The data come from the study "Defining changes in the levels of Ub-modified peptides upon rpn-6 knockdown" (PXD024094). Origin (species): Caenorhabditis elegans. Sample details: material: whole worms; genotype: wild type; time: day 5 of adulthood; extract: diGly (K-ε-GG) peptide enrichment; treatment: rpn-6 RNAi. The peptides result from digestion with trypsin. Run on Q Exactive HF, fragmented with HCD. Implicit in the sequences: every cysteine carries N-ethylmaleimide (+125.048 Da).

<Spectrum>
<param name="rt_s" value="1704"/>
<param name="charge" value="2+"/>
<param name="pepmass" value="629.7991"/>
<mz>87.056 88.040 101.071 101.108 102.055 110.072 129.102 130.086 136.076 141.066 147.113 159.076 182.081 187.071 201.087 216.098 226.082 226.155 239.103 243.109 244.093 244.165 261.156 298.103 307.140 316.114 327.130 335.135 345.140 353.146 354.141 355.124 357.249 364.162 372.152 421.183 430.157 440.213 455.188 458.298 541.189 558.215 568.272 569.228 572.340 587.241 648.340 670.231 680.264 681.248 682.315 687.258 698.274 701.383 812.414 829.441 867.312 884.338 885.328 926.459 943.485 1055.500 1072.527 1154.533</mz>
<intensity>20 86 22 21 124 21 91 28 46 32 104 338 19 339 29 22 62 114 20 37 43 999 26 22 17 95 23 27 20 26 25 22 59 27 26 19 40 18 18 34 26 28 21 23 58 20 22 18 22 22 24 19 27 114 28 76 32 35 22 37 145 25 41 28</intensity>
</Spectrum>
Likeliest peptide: DAENQENTIPK
Estimated probability: 99%
Intensity explained: 86%; Bonds covered: 9 of 10; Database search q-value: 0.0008; Stretches of unproven order: D1-A2
Peaks accounted for: N immonium at 87.06 | a1 at 88.04 | Q immonium at 101.07 | K immonium at 101.11 | E immonium at 102.06 | y1-H2O at 129.10 | y1-NH3 at 130.09 | y1 at 147.11 | a2 at 159.08 | b2 at 187.07 | int. AE at 201.09 | int. NT at 216.10 | int. EN-H2O at 226.08 | y2-H2O at 226.16 | int. NQ at 243.11 | int. EN at 244.09 | y2 at 244.17 | b3-H2O at 298.10 | b3 at 316.11 | int. ENT-H2O at 327.13 | int. ENT at 345.14 | int. ENQ-H2O at 354.14 | y3 at 357.25 | int. ENQ at 372.15 | b4 at 430.16 | y4 at 458.30 | b5-NH3 at 541.19 | b5 at 558.22 | y5 at 572.34 | b6-NH3 at 670.23 | b6 at 687.26 | y6 at 701.38 | y7-NH3 at 812.41 | y7 at 829.44 | b8-H2O at 884.34 | b8-NH3 at 885.33 | y8-NH3 at 926.46 | y8 at 943.49 | y9-NH3 at 1055.50 | y9 at 1072.53